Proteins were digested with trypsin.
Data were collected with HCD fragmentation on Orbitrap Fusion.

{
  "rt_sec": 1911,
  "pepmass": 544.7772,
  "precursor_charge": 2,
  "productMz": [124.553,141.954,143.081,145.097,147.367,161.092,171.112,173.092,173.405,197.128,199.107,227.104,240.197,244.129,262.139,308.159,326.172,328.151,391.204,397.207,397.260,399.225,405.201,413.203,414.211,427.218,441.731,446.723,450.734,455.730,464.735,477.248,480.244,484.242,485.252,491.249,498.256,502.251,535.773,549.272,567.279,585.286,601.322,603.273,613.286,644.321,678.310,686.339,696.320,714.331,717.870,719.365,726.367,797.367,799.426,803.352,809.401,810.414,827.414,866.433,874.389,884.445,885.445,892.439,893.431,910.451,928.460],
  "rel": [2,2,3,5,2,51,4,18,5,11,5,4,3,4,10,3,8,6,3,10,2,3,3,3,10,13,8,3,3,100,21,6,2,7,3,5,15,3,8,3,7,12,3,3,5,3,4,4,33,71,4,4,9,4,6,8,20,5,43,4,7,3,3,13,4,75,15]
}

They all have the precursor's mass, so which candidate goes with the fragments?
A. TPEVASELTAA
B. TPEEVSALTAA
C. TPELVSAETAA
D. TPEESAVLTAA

Choose A, TPEVASELTAA.

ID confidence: confident, 99%
Peak identities:
  161.092 y2 +AA
  262.139 y3 +T
  199.107 b2 +TP
  328.151 b3 +E
  427.218 b4 +V
  498.256 b5 +A
  585.286 b6 +S
  714.331 b7 +E
  827.414 b8 +L
  928.460 b9 +T
  143.081 y2-H2O
  244.129 y3-H2O
  644.321 y7-H2O
  480.244 b5-H2O
  567.279 b6-H2O
  696.320 b7-H2O
  809.401 b8-H2O
  910.451 b9-H2O
  171.112 a2
  399.225 a4
  686.339 a7
  535.773 precursor-H2O 2+
  145.097 internal-TA-CO
  173.092 internal-TA
  227.104 internal-PE
  308.159 internal-PEV-H2O
  326.172 internal-PEV
  397.207 internal-PEVA
  484.242 internal-PEVAS
  613.286 internal-PEVASE